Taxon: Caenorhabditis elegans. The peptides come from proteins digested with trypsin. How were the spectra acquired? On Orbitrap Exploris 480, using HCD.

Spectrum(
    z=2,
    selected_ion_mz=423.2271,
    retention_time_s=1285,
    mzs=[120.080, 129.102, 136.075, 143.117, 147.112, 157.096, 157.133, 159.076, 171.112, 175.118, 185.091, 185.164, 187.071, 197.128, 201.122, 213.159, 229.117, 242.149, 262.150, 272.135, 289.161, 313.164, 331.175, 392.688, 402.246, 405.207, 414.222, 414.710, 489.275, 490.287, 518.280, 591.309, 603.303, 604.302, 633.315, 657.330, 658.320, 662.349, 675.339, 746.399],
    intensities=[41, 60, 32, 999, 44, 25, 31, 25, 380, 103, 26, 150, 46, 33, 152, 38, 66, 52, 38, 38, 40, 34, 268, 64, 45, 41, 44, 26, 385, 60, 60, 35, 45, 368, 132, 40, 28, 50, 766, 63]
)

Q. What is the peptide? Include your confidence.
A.
#1 GLADSLNR (confidence 0.99)

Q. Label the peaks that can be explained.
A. a2+ 143.12, int AD-CO 159.08, b2+ 171.11, y1+ 175.12, int AD 187.07, int SL 201.12, b3+ 242.15, y2-NH3+ 272.14, y2+ 289.16, y3+ 402.25, prec-H2O++ 414.22, prec-NH3++ 414.71, y4+ 489.28, y5+ 604.30, y6-H2O+ 657.33, y6+ 675.34

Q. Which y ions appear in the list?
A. y1, y2, y3, y4, y5 and y6.